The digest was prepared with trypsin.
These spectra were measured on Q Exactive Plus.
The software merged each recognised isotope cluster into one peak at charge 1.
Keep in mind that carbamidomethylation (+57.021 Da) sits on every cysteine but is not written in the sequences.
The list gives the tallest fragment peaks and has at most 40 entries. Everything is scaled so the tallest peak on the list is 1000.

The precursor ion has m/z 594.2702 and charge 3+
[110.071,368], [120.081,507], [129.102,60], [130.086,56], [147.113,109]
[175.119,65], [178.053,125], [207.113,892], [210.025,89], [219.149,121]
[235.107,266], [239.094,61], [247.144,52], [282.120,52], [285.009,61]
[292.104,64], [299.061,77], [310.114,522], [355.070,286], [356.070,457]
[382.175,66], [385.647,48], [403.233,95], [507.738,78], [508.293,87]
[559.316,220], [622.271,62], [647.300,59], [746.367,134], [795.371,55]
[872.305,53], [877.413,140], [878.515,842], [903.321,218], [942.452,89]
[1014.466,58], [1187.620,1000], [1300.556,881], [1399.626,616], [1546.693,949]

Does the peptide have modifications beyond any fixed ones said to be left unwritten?
None.

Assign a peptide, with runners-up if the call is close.
SFFVGNDHMVEDVER (prob. 99%)

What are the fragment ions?
y1 +R (175.119), y3 +VE (403.233), y5 +ED (647.300), y6 +V (746.367), y7 +M (877.413), y8 +H (1014.466), y8^2 (507.738), y10^2 +ND (622.271), y11 +G (1300.556), y12 +V (1399.626), y13 +F (1546.693), b2 +SF (235.107), b3 +F (382.175), a2 (207.113), internal-FV-28 (219.149), internal-FV (247.144), Imm-H (110.071), Imm-F (120.081)

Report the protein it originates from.
Fructose-1,6-bisphosphatase class 1 (fbp, Q8XCF0), residues 310 to 324.

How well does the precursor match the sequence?
Calculation gives m/z 594.2702, hence an error of +0.1 ppm.

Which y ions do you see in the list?
y1, y3, y5, y6, y7, y8, y10, y11, y12 and y13.